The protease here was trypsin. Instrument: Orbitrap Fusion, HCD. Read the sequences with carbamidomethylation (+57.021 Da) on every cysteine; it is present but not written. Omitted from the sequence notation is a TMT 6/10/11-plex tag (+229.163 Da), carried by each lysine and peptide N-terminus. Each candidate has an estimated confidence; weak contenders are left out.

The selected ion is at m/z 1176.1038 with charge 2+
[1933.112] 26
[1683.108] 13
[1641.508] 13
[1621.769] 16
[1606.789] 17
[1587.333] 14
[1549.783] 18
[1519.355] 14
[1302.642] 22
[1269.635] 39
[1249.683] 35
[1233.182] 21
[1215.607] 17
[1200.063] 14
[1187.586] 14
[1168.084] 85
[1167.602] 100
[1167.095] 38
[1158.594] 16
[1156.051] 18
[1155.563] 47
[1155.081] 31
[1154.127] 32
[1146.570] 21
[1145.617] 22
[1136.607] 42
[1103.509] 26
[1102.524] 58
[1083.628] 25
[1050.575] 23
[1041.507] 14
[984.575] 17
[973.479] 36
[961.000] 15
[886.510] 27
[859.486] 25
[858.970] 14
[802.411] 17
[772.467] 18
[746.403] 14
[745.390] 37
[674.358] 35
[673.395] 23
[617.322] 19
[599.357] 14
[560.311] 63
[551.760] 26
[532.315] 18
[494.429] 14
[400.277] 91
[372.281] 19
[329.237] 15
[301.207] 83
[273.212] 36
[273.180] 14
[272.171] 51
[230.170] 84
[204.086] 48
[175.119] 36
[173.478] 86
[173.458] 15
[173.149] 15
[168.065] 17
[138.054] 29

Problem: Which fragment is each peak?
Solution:
y1 +R 175.119
y6 673.395
y7 +V 772.467
y8 +N 886.510
y10 +SY 1136.607
y11 +L 1249.683
y14 +GNE 1549.783
y15 +G 1606.789
b1 +A 301.207
b2 +V 400.277
b3 +C 560.311
b4 +G 617.322
b5 +G 674.358
b6 +A 745.390
b7 +G 802.411
b9 +GN 973.479
b10 +E 1102.524
b11 +L 1215.607
b12 +S 1302.642
a1 273.212
a2 372.281
a3 532.315
precursor-H2O^2 1167.095
precursor-NH3^2 1167.602
tag ion 230.170

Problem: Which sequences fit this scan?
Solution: AVCGGAGGNELSYNVLGTQVR
Estimated probability: 99%
Alternative assignments: none in contention

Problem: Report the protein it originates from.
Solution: EGF-like domain-containing protein (CHLRE_15g635950v5, A0A2K3CWF9), residues 393 to 413.